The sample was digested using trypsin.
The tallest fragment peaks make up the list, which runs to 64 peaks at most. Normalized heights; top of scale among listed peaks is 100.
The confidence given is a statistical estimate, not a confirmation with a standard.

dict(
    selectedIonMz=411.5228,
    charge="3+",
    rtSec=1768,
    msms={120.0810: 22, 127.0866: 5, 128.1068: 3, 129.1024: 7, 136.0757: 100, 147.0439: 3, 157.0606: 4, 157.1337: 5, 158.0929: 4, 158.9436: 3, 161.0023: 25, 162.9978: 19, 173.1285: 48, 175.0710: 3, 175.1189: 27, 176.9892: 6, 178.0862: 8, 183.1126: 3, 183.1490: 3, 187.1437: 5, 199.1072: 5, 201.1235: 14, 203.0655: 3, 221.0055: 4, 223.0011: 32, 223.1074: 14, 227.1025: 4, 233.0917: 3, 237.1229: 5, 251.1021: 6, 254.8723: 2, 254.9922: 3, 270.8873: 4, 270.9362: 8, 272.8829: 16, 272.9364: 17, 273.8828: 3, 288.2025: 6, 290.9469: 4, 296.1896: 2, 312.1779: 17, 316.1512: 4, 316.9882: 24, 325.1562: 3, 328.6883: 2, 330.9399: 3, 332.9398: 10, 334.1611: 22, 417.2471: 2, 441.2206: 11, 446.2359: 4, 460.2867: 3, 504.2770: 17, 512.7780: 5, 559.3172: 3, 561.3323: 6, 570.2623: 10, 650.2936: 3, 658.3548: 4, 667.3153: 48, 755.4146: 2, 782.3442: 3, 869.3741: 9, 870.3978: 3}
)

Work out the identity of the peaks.
136.0757 -> imm(Y); 158.0929 -> y1-NH3; 173.1285 -> int(SL-CO); 175.0710 -> int(SD-CO); 175.1189 -> y1; 183.1126 -> int(SL-H2O); 199.1072 -> int(PE-CO); 201.1235 -> int(SL); 203.0655 -> int(SD); 223.1074 -> a2; 227.1025 -> int(PE); 233.0917 -> b2-H2O; 251.1021 -> b2; 312.1779 -> y2; 316.1512 -> int(LSD); 325.1562 -> y5-H2O²⁺; 334.1611 -> y5²⁺; 441.2206 -> y3; 570.2623 -> y4; 650.2936 -> y5-NH3; 667.3153 -> y5; 782.3442 -> y6; 869.3741 -> y7

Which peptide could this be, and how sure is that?
YSLSDPEEHR
Confidence in the match: very high

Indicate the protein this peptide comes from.
Myosin heavy chain (PTSG_06008, F2UDE8, Salpingoeca rosetta), residues 229 to 238.

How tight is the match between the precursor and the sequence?
Using the theoretical m/z of 411.5229, one obtains an error of -0.3 ppm.